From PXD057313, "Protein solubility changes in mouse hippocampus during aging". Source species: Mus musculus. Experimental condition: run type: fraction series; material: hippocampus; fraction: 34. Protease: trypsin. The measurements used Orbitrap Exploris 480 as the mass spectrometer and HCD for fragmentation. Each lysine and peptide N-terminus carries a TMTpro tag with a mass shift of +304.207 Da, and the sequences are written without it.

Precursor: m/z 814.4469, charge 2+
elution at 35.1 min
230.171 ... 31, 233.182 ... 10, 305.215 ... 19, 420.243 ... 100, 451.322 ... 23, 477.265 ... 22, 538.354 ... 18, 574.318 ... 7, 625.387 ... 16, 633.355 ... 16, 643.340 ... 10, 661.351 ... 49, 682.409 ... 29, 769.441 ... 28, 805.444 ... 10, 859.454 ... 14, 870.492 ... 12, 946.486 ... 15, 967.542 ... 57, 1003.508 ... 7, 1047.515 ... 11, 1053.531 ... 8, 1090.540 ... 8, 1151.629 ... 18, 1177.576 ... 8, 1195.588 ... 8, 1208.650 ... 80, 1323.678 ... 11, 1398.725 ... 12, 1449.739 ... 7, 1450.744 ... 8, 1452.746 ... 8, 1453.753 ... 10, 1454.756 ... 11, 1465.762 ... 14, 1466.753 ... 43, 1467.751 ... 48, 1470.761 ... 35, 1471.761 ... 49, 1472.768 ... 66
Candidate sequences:
#1 DGPSPTSGSSK: confident
Mods: only the fixed ones
Formula: C56[13C]14H116N14[15N]4O25
Precursor error: +5.1 ppm
Share of listed intensity explained: 59%
Bonds covered: 10 of 10
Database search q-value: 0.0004
Species: Mus musculus
Peaks accounted for:
305.22 → cleaved tag
420.24 → b1
451.32 → y1
477.27 → b2
538.35 → y2
574.32 → b3
625.39 → y3
633.36 → a4
643.34 → b4-H2O
661.35 → b4
682.41 → y4
769.44 → y5
805.44 → precursor-H2O²⁺
859.45 → b6
870.49 → y6
946.49 → b7
967.54 → y7
1003.51 → b8
1090.54 → b9
1151.63 → y9
1177.58 → b10
1208.65 → y10